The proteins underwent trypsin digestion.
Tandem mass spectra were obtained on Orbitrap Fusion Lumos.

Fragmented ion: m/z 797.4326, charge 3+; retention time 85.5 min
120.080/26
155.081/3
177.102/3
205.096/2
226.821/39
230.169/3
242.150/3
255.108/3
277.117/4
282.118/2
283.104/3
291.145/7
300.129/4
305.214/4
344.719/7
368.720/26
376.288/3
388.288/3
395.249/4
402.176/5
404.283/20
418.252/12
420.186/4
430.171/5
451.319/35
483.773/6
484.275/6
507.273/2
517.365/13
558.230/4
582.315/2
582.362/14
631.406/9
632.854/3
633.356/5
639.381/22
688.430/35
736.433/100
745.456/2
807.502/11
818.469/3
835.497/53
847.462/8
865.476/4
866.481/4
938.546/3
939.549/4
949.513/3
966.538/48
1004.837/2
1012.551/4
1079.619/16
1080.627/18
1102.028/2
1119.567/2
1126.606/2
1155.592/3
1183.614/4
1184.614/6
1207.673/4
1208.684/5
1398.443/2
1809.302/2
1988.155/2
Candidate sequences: {"(+304.21)-VINGFMIQGGGFEPGMK(+304.21)": "high, 99%"}
Mods: a TMTpro tag on the N-terminus and a TMTpro tag on K17
Formula: C96[13C]14H174N22[15N]4O28S2
Error: -1.0 ppm
Bond coverage: 14 of 16
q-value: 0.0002
Observed mass: 2389.276 Da
Order taken from the database: none
Fragment matches:
F immonium 120.080
int(PG) 155.081
int(GF-CO) 177.102
int(GF) 205.096
int(IQ) 242.150
int(FE) 277.117
int(QGGG) 300.129
cleaved tag 305.214
y(4)^2 368.720
a(1) 376.288
b(1) 404.283
y(1) 451.319
b(2) 517.365
y(2) 582.362
b(3) 631.406
y(3) 639.381
b(4) 688.430
y(4) 736.433
a(5) 807.502
b(5)-NH3 818.469
b(5) 835.497
y(5)-H2O 847.462
y(5) 865.476
y(5) 13C 866.481
a(6) 938.546
a(6) 13C 939.549
b(6)-NH3 949.513
b(6) 966.538
y(6) 1012.551
b(7) 1079.619
b(7) 13C 1080.627
y(9) 1183.614
y(9) 13C 1184.614
b(8) 1207.673
b(8) 13C 1208.684